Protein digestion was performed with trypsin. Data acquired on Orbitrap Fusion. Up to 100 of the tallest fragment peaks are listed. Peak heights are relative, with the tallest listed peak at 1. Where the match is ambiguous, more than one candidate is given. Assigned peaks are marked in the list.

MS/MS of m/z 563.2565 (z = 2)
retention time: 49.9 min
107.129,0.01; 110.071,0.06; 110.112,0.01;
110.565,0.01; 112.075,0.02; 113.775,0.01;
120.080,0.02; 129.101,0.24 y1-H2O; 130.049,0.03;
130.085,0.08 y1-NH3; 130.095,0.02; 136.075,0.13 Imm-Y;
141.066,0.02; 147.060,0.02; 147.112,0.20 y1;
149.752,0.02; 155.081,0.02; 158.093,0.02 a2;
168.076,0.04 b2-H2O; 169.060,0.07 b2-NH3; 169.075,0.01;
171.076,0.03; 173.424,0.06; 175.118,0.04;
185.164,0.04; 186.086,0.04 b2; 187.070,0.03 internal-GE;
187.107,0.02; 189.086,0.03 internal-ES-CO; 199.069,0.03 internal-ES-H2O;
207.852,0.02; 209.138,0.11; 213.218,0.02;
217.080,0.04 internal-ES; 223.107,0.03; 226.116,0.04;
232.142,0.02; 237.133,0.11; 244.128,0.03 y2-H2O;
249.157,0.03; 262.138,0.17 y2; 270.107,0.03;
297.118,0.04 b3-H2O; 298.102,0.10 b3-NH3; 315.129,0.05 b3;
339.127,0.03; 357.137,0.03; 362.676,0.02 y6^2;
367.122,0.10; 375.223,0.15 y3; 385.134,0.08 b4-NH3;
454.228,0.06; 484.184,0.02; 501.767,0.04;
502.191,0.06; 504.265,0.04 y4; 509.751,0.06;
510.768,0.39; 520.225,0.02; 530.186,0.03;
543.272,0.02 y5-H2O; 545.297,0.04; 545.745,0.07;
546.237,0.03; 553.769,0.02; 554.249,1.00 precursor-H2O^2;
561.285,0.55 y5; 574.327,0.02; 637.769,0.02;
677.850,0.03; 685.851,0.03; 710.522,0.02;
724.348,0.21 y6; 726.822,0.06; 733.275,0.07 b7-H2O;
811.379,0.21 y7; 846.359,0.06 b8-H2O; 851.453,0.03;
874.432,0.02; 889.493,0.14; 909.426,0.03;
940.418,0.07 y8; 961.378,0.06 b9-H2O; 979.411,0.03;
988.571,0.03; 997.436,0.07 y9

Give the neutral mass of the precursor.
That works out to 1124.498 Da: (m/z − 1.00728) × 2.

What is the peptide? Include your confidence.
QGESYGELDK, confident

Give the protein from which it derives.
Carbohydrate diacid regulator (ABID13_000391, A0A3E2V2S2, Enterocloster citroniae), residues 189 to 198.

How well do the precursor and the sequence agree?
Against the calculated m/z of 563.2566, the error is -0.1 ppm.